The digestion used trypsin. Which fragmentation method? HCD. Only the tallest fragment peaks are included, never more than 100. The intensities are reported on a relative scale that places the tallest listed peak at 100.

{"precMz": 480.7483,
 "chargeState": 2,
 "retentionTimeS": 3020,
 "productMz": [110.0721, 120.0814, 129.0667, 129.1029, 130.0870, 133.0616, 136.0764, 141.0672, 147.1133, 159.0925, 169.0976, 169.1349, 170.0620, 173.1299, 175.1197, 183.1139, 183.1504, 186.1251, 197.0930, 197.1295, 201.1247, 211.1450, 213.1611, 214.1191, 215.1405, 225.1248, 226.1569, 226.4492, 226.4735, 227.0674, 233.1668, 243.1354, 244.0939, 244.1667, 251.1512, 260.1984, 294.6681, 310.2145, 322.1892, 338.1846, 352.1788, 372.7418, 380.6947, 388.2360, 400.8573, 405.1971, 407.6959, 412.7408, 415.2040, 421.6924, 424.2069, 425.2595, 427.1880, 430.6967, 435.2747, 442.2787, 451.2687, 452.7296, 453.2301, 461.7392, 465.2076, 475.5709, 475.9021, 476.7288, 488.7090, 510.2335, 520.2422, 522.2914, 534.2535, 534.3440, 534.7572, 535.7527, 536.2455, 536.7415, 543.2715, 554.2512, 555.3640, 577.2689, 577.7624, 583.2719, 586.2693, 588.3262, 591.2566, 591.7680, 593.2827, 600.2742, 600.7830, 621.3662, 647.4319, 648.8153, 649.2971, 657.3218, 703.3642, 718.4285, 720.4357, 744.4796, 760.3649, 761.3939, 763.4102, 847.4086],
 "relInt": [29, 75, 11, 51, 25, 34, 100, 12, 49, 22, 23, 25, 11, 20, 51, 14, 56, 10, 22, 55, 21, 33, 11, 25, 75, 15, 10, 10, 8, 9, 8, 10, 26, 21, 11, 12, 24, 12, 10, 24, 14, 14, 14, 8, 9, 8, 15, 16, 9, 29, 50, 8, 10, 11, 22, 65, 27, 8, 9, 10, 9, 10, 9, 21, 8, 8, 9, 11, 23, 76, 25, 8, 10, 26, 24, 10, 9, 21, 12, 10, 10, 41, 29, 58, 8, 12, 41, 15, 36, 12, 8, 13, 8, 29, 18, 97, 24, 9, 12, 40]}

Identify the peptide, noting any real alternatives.
LSGDHLYR - high, 99%

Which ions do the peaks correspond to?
{"imm. Y": 136.0764, "y1": 175.1197, "y7^2+": 424.2069, "y4": 588.3262, "y7": 847.4086, "imm. H": 110.0721, "y3": 451.2687, "y4^2+": 294.6681, "y2": 338.1846, "b2": 201.1247, "a2": 173.1299, "y6^2+": 380.6947, "y5^2+": 352.1788, "b2-18": 183.1139, "y7-18^2+": 415.2040, "y5": 703.3642, "b5": 510.2335}

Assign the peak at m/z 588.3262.
The peak at m/z 588.3262 comes from y4, that is, the last 4 residues (HLYR), charge 1+.

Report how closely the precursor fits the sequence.
Using the theoretical m/z of 480.7485, one obtains an error of -0.4 ppm.

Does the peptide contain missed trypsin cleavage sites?
No site was missed.

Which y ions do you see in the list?
y1, y2, y3, y4, y5, y6 and y7.